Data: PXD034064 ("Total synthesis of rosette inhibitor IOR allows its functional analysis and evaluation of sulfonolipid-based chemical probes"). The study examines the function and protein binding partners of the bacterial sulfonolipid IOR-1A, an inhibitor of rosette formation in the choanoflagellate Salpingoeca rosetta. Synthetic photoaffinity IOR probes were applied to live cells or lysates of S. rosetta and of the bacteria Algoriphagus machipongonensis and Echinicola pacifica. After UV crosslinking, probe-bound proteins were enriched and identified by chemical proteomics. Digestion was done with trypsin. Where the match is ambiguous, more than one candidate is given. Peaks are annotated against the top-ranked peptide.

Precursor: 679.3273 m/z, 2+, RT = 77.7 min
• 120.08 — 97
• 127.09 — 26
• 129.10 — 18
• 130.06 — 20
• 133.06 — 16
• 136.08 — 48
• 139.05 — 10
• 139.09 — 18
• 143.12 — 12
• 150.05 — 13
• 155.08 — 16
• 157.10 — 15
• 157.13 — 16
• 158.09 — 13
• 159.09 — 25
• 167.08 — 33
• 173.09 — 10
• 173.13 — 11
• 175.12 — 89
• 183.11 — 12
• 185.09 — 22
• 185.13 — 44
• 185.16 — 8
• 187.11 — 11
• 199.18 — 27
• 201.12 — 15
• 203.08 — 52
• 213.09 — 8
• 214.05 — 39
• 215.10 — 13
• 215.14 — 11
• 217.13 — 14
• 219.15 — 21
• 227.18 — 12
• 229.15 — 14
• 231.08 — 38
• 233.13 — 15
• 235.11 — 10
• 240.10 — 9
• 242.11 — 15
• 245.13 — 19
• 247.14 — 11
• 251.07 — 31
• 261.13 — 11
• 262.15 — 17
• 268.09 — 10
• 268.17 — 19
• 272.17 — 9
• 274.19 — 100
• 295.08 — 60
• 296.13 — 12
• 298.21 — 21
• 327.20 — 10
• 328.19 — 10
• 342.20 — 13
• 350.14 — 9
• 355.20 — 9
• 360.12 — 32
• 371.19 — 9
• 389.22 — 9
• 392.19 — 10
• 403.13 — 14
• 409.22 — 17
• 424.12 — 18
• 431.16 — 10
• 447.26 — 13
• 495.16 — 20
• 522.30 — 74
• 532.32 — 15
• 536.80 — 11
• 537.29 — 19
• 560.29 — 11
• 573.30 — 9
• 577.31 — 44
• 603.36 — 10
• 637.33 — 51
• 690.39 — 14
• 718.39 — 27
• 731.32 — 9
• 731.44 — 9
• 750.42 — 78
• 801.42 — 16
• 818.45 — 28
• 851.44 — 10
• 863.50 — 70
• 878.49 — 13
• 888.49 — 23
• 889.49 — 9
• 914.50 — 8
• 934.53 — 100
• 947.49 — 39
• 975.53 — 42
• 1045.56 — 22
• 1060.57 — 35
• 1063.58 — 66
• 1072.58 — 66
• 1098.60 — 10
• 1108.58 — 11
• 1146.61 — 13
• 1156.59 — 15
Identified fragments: 175.12 = y1; 262.15 = y2; 409.22 = y3; 522.30 = y4; 637.33 = y5; 750.42 = y6; 863.50 = y7; 934.53 = y8; 1063.58 = y9; 295.08 = b2; 424.12 = b3; 495.16 = b4; 158.09 = y1-NH3; 245.13 = y2-NH3; 392.19 = y3-NH3; 1045.56 = y9-H2O; 1146.61 = y10-CH4SO; 231.08 = b2-CH4SO; 360.12 = b3-CH4SO; 431.16 = b4-CH4SO; 298.21 = internal-ALL; 342.20 = internal-LLD; 120.08 = imm(F)
Peptide matches:
1. M[Oxidation]M[Oxidation]EALLDLFSR: 0.99
PTMs: oxidation on M1 and oxidation on M2
Elemental formula: C58H96N14O19S2
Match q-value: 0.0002
Measured neutral mass: 1356.640 Da